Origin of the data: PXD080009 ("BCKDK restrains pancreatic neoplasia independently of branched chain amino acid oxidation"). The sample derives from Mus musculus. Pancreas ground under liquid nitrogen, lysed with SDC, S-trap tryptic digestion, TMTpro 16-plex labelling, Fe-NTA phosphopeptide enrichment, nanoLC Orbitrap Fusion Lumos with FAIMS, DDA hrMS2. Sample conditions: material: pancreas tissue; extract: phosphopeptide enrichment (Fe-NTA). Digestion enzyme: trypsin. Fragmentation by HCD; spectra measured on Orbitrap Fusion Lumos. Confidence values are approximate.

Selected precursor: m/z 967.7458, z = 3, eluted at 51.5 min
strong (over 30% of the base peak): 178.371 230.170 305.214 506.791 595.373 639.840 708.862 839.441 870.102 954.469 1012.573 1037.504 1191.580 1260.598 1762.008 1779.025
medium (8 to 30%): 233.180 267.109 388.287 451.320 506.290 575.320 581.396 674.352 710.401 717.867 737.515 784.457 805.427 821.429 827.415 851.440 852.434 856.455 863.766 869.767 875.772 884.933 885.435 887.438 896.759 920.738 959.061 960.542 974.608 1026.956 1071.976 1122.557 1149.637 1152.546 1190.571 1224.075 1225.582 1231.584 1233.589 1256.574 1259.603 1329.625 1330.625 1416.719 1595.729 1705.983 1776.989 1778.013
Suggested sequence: (+304.21)-K(+304.21)C(+57.02)DHES(+79.97)S(+79.97)PGT(+79.97)DEDK(+304.21)SG
Confidence: very strong, 99%
Mods: a TMTpro tag on the N-terminus, a TMTpro tag on K1, carbamidomethylation on C2, phosphorylation on S6, phosphorylation on S7, phosphorylation on T10 and a TMTpro tag on K14
Calculated monoisotopic mass: 2900.2160 Da
Bond coverage: 8 of 15
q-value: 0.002
Protein: Peptidyl-prolyl cis-trans isomerase G (Ppig, A2AR02)
Species: Mus musculus
Observed mass: 2900.216 Da
Residues the ladder does not order: C2-D3, S6-T10, K14-G16
Peak annotations:
m/z 595.373: y3
m/z 710.401: y4
m/z 839.441: y5
m/z 954.469: y6
m/z 737.515: b1
m/z 1012.573: b3
m/z 506.791: b3^2+
m/z 1149.637: b4
m/z 575.320: b4^2+
m/z 639.840: b5^2+
m/z 821.429: y5-H2O
m/z 1037.504: y7-H3PO4
m/z 1191.580: y9-H3PO4
m/z 674.352: b6-H3PO4^2+
m/z 305.214: whole tag